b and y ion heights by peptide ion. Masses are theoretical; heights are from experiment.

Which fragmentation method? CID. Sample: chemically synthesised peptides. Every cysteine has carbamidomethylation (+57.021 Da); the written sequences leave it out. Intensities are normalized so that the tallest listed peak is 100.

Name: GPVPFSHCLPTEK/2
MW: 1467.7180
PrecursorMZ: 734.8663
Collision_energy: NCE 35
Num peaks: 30
254.150 1 b3
276.155 1 y2
351.203 1 b4
374.189 1 y6++
377.203 1 y3
441.700 1 b8++
442.718 2 y7++
474.256 10 y4
486.234 3 y8++
498.242 1 b9++
498.271 1 b5
585.303 1 b6
587.340 3 y5
597.292 2 b11++
608.295 100 y10++
657.829 7 y11++
661.814 4 b12++
706.356 8 y12++
722.362 8 b7
747.371 4 y6
882.393 2 b8
884.429 5 y7
971.461 7 y8
995.477 13 b9
1092.530 1 b10
1118.530 2 y9
1193.577 1 b11
1215.583 22 y10
1314.651 1 y11
1322.620 4 b12

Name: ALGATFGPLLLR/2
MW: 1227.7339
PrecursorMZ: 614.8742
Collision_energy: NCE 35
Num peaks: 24
175.119 1 y1
185.128 4 b2
242.150 8 b3
288.203 16 y2
313.187 10 b4
401.287 6 y3
408.261 1 y7++
414.235 19 b5
458.784 6 y8++
494.303 3 y9++
514.371 28 y4
522.814 25 y10++
561.303 37 b6
579.356 2 y11++
611.424 3 y5
668.445 100 y6
715.377 1 b8
815.514 70 y7
828.461 3 b9
916.561 55 y8
941.545 10 b10
987.599 4 y9
1044.620 22 y10
1054.630 6 b11

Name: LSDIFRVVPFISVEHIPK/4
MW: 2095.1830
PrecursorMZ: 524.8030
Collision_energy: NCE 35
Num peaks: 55
165.441 1 y4+++
179.128 1 y3++
201.123 5 b2
208.455 1 y5+++
244.166 4 y2
247.658 1 y4++
270.489 1 y7+++
308.183 1 y8+++
312.179 1 y5++
316.150 2 b3
357.206 6 y9+++
357.250 6 y3
361.713 2 y6++
389.557 8 y10+++
405.229 5 y7++
416.240 4 b7++
422.580 2 y11+++
429.234 1 b4
455.603 1 y12+++
465.774 6 b8++
494.309 4 y4
507.636 20 y13+++
514.300 6 b9++
535.306 1 y9++
556.659 8 y14+++
576.303 2 b5
583.832 34 y10++
587.835 5 b10++
594.354 8 y15+++
618.349 13 b16+++
623.351 6 y5
632.696 55 y16+++
633.366 31 y11++
644.377 1 b11++
650.700 4 b17+++
661.707 100 y17+++
682.900 13 y12++
722.420 4 y6
732.404 2 b6
737.427 3 b13++
760.951 1 y13++
809.452 5 y7
831.472 2 b7
834.485 1 y14++
870.478 2 b15++
922.536 2 y8
927.020 1 b16++
930.541 2 b8
948.541 1 y16++
975.546 1 b17++
1027.594 1 b9
1069.604 1 y9
1166.657 1 y10
1174.662 1 b10
1287.746 1 b11

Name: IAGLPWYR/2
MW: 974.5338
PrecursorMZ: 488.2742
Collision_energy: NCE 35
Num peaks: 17
175.119 1 y1
185.128 8 b2
242.150 15 b3
311.161 1 y4++
338.182 1 y2
355.234 34 b4
367.703 1 y5++
396.214 1 y6++
431.732 2 y7++
452.287 2 b5
524.262 1 y3
621.314 100 y4
638.366 1 b6
734.398 1 y5
791.420 29 y6
801.429 1 b7
862.457 4 y7

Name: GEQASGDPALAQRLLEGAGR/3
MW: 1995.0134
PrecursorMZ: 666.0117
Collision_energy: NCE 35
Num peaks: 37
187.071 1 b2
232.140 1 y2
245.124 1 y5++
303.178 1 y3
315.130 9 b3
358.208 2 y7++
360.199 2 y4
386.167 11 b4
436.259 1 y8++
473.199 12 b5
489.242 4 y5
500.288 2 y9++
530.221 2 b6
535.807 4 y10++
592.349 6 y11++
602.326 2 y6
641.313 2 b13++
645.247 5 b7
676.394 31 y13++
715.410 1 y7
733.907 12 y14++
754.397 3 b15++
762.418 47 y15++
805.934 100 y16++
813.337 1 b9
818.918 2 b16++
841.453 90 y17++
871.511 1 y8
905.482 22 y18++
911.458 1 b19++
926.421 1 b10
997.458 1 b11
999.569 1 y9
1070.607 1 y10
1125.517 1 b12
1183.691 1 y11
1351.781 1 y13